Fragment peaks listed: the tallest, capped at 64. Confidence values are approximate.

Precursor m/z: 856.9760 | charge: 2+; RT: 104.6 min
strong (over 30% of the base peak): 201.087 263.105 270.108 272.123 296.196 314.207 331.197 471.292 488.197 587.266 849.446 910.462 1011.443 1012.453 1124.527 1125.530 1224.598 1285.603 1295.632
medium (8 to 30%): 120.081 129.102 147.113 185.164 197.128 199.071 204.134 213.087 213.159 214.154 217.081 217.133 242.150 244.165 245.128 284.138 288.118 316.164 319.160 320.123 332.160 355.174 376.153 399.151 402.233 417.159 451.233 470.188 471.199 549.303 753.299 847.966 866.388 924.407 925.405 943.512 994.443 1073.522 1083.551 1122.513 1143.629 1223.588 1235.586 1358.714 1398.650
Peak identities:
147.113,y1 +K
471.292,y4 +PNI
943.512,y8
1143.629,y10 +SI
1358.714,y12 +SQ
242.150,b2 +QL
129.102,y1-H2O
214.154,a2
847.966,parent-H2O^2+
Ranking: {"QLLSQSIEETLPNIK": "very likely, 90%"}
Modifications: none
Molecular formula: C75H129N19O26
Calculated monoisotopic mass: 1711.9356 Da
Backbone bonds with an ion: 6 of 14
Probably mixed in: DTAEAVISDEMFASPK (2+), giving b2 217.081, y2 244.165, b3 288.118, y3 331.197, y4 402.233, b4 417.159, b5 488.197, y5 549.303, b6 587.266, y8 924.407, y9 1011.443, y10 1124.527

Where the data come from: Protein digestion was performed with trypsin. Fragmentation = HCD.